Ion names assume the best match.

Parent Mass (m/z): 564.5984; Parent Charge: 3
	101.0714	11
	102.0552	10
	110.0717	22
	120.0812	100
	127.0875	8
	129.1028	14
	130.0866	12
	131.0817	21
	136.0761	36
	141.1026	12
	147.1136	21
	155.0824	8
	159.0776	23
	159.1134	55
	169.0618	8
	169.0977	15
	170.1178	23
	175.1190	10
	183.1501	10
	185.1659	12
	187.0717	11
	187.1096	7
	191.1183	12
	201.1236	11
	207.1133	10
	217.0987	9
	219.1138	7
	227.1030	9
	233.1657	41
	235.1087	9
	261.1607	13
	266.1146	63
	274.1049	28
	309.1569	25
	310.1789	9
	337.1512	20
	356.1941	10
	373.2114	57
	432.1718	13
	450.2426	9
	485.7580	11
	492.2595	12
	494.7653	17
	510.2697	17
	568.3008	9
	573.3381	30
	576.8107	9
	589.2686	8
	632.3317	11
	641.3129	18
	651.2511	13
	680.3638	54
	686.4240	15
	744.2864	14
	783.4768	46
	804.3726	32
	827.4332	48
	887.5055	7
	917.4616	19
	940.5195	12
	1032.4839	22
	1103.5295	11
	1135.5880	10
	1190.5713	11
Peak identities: a1 (102.0552), H immonium (110.0717), F immonium (120.0812), internal GP-CO (127.0875), y1-H2O (129.1028), y1-NH3 (130.0866), Y immonium (136.0761), internal PA-CO (141.1026), y1 (147.1136), internal GP (155.0824), a2 (159.0776), b2-H2O (169.0618), internal PA (169.0977), b2 (187.0717), y3²⁺ (187.1096), internal AF-CO (191.1183), internal FS-CO (207.1133), internal FS-H2O (217.0987), internal AF (219.1138), internal PE (227.1030), internal FS (235.1087), b3-H2O (266.1146), internal SAD (274.1049), b4-H2O (337.1512), y3 (373.2114), internal YMH (432.1718), y4-H2O (492.2595), y4 (510.2697), b6 (589.2686), y5 (641.3129), y6 (804.3726), y7 (917.4616), y8 (1032.4839), y9 (1103.5295), y10 (1190.5713)
Sequence: EGPAFSADLYMHPEK - 99%
Formula: C76H110N18O24S; Intensity explained: 55%; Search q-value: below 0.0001

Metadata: Sample from Saccharomyces cerevisiae. The sample: material: mitochondria; genotype: wild type; method: Orbitrap Exploris 480, DDA positive mode. Proteins were cut into peptides with trypsin. Fragmentation method: HCD.